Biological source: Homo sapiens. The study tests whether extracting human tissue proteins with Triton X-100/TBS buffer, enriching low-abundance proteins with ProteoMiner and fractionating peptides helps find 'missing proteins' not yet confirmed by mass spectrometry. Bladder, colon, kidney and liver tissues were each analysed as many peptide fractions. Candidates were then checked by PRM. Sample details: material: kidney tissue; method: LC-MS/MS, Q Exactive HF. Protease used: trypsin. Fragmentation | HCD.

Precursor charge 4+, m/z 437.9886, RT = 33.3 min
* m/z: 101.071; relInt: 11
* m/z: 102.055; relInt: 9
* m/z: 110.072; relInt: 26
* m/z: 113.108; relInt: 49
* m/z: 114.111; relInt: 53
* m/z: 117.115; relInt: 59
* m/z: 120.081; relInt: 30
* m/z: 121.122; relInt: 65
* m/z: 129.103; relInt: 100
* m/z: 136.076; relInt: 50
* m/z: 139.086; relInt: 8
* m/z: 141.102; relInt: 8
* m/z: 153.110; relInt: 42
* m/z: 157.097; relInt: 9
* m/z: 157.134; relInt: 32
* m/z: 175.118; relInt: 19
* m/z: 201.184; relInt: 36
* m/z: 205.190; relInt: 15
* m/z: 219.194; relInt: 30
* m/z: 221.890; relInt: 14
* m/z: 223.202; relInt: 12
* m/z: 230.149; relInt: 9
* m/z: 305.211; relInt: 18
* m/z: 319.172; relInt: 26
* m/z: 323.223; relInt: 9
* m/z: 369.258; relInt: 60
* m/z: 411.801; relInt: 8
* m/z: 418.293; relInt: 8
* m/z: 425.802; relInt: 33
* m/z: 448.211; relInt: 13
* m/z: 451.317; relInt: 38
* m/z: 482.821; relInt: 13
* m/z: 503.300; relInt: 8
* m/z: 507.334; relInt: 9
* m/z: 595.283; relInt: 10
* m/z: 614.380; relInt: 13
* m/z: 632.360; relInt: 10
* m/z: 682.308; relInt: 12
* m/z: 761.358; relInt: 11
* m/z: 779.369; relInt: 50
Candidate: AIKVEQATKPSFESGR selected as M+1 (probable)
Mods: none; Elemental formula: C76H126N22O25; Monoisotopic mass: 1746.9264 Da; From protein: RNA-binding motif protein, X chromosome (RBMX, P38159); Position in protein: 78-93; Species: Homo sapiens; Order taken from the database: A1-K9, S14-G15
What each peak is:
* m/z: 101.071; relInt: 11; ann: immonium Q
* m/z: 102.055; relInt: 9; ann: immonium E
* m/z: 110.072; relInt: 26; ann: ?
* m/z: 113.108; relInt: 49; ann: ?
* m/z: 114.111; relInt: 53; ann: ?
* m/z: 117.115; relInt: 59; ann: ?
* m/z: 120.081; relInt: 30; ann: immonium F
* m/z: 121.122; relInt: 65; ann: ?
* m/z: 129.103; relInt: 100; ann: ?
* m/z: 136.076; relInt: 50; ann: ?
* m/z: 139.086; relInt: 8; ann: ?
* m/z: 141.102; relInt: 8; ann: ?
* m/z: 153.110; relInt: 42; ann: ?
* m/z: 157.097; relInt: 9; ann: ?
* m/z: 157.134; relInt: 32; ann: a2
* m/z: 175.118; relInt: 19; ann: y1
* m/z: 201.184; relInt: 36; ann: ?
* m/z: 205.190; relInt: 15; ann: ?
* m/z: 219.194; relInt: 30; ann: ?
* m/z: 221.890; relInt: 14; ann: ?
* m/z: 223.202; relInt: 12; ann: ?
* m/z: 230.149; relInt: 9; ann: ?
* m/z: 305.211; relInt: 18; ann: ?
* m/z: 319.172; relInt: 26; ann: y3
* m/z: 323.223; relInt: 9; ann: ?
* m/z: 369.258; relInt: 60; ann: ?
* m/z: 411.801; relInt: 8; ann: ?
* m/z: 418.293; relInt: 8; ann: ?
* m/z: 425.802; relInt: 33; ann: ?
* m/z: 448.211; relInt: 13; ann: y4
* m/z: 451.317; relInt: 38; ann: ?
* m/z: 482.821; relInt: 13; ann: ?
* m/z: 503.300; relInt: 8; ann: ?
* m/z: 507.334; relInt: 9; ann: ?
* m/z: 595.283; relInt: 10; ann: y5
* m/z: 614.380; relInt: 13; ann: ?
* m/z: 632.360; relInt: 10; ann: ?
* m/z: 682.308; relInt: 12; ann: y6
* m/z: 761.358; relInt: 11; ann: y7-H2O
* m/z: 779.369; relInt: 50; ann: y7